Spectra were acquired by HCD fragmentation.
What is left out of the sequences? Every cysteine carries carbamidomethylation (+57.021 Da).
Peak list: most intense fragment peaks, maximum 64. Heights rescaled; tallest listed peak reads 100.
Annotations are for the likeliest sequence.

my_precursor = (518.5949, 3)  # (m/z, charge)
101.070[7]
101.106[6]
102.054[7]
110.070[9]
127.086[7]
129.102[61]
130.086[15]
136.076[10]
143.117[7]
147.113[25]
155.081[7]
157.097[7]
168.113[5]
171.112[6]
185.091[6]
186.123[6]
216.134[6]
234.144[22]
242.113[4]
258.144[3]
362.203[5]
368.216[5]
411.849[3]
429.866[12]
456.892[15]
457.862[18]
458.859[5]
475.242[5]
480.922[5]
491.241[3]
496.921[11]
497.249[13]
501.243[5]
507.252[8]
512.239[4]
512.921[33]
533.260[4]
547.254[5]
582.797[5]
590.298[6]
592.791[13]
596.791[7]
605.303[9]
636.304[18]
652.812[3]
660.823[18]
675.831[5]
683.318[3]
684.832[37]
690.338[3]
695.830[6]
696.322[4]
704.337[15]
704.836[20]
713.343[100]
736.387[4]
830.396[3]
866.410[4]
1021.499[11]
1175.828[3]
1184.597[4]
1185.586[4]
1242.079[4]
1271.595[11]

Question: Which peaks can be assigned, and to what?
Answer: y1 at 147.113, y2 at 234.144, y3 at 362.203, y9 at 1021.499, y10(2+) at 592.791, y11 at 1271.595, y11(2+) at 636.304, y12(2+) at 684.832, y12(3+) at 456.892, y13(2+) at 713.343, b2 at 186.123, b6 at 590.298, b10(2+) at 547.254, b11(2+) at 596.791, b12(2+) at 660.823, b13(2+) at 704.337, y1-H2O at 129.102, y1-NH3 at 130.086, y2-H2O at 216.134, y12-H2O(2+) at 675.831, y13-NH3(2+) at 704.836, b2-H2O at 168.113, b13-NH3(2+) at 695.830, a1 at 101.106, precursor-NH3(3+) at 512.921, GP-CO internal at 127.086, GP internal at 155.081, PS-CO internal at 157.097, PS internal at 185.091, GPS internal at 242.113, Q immonium at 101.070, E immonium at 102.054, Y immonium at 136.076

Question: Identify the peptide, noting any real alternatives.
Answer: KGPSYGMSREVQSK (99%)